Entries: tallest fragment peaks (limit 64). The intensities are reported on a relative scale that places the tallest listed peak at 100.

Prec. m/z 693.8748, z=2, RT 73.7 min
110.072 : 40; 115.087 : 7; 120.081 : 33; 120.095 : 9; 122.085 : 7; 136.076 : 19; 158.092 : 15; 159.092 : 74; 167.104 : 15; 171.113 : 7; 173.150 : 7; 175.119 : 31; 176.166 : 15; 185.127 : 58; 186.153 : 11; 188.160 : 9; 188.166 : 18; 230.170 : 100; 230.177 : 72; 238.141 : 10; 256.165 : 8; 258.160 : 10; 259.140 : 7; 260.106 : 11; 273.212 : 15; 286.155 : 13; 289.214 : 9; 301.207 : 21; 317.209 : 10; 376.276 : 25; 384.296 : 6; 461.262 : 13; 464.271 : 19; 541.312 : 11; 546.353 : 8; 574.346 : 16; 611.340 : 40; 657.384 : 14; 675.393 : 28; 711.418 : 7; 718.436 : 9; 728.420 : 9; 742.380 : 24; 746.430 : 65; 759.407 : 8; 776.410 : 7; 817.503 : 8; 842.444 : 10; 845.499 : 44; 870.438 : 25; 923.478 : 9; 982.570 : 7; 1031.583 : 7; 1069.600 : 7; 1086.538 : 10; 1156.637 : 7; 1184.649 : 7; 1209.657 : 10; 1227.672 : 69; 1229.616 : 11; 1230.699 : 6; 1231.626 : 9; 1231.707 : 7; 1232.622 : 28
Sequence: (tmt)-AYFMQLQTR
Match probability: 99%
Alternatives: none
Formula: C60[13C]4H100N15[15N]O16S; Calculated mass: 1385.7328 Da; Precursor mass error: +1.6 ppm; Backbone bonds with an ion: 6 of 8; Organism: Homo sapiens; Order not shown by the fragments: L6-T8
Assigned peaks: 120.081 is immonium F | 136.076 is immonium Y | 158.092 is y1-17 | 175.119 is y1 | 230.170 is cleaved tag | 259.140 is y2-17 | 273.212 is a1 | 301.207 is b1 | 464.271 is b2 | 611.340 is b3 | 742.380 is b4 | 776.410 is y6 | 842.444 is a5 | 870.438 is b5 | 923.478 is y7 | 1086.538 is y8

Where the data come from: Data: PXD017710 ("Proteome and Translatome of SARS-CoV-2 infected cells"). Sample: Homo sapiens. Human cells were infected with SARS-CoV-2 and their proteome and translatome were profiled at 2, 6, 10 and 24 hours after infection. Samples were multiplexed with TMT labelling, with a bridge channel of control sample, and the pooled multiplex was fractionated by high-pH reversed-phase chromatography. Sample details: run type: fraction series; material: cells; fraction: 7. Proteins were digested with trypsin. Recorded with HCD fragmentation (instrument: Q Exactive HF).